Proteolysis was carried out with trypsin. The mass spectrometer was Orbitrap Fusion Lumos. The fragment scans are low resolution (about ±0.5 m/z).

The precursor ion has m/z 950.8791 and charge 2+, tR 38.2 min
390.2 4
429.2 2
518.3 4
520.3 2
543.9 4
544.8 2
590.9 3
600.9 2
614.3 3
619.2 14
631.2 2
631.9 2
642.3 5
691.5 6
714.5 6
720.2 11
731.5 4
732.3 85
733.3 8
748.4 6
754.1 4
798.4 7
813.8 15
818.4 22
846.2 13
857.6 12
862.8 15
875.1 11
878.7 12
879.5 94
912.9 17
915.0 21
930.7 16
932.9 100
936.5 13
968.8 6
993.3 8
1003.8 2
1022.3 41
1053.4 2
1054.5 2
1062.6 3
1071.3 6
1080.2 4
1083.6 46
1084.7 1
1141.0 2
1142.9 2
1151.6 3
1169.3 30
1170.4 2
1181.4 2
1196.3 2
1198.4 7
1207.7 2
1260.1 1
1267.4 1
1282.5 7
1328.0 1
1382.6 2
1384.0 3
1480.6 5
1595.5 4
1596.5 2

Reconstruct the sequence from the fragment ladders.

Neutral precursor mass: 1899.744 Da, from m/z 950.8791 at charge 2+.

For the y series, read from the C-terminus and start from water plus a proton (19.018):
y ion 818.4: +799.4 = a stretch that the mass alone does not identify
y ion 1022.3: +203.9 = possibly F + G, or G + M(+15.99)
y ion 1169.3: +147.0 = F
y ion 1282.5: +113.2 = L/I
What is left from the last y ion to MH+: 618.3 = a stretch that the mass alone does not identify

In the b series, reading runs from the N-terminus and begins at a proton (1.007):
b1 390.2: +389.2 = C(+57.02) with the terminal +229.16
b2 518.3: +128.1 = Q
b3 619.2: +100.9 = T
b4 732.3: +113.1 = L/I
b5 879.5: +147.2 = F
b6 936.5: +57.0 = G
b7 1083.6: +147.1 = F
b8 1198.4: +114.8 = D
b ion 1480.6: +282.2 = a stretch that the mass alone does not identify
b ion 1595.5: +114.9 = D
From the last b ion to the whole peptide (MH+, less water): 287.2 = possibly M + R, or T + W

The steps fix (+229.16)-C(+57.02)QTLFGFD[gap 282.2]D[gap 287.2], where a mass stands for residues that they leave open. Each L may be isoleucine.

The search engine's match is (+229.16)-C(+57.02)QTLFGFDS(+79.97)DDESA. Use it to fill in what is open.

Gap 282.2 -> S(+79.97)D (282.025)
Gap 287.2 -> ESA (287.112)
Peptide mass: 1899.744 Da (calculated).

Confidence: almost certain
What each peak is: 390.2 b1, 518.3 b2, 619.2 b3, 714.5 b4-H2O, 720.2 y7-H3PO4, 732.3 b4, 733.3 b4 13C, 818.4 y7, 879.5 b5, 936.5 b6, 1022.3 y9, 1071.3 y10-H3PO4, 1083.6 b7, 1084.7 b7 13C, 1169.3 y10, 1170.4 y10 13C, 1181.4 b8-NH3, 1198.4 b8, 1282.5 y11, 1382.6 b10-H3PO4, 1480.6 b10, 1595.5 b11, 1596.5 b11 13C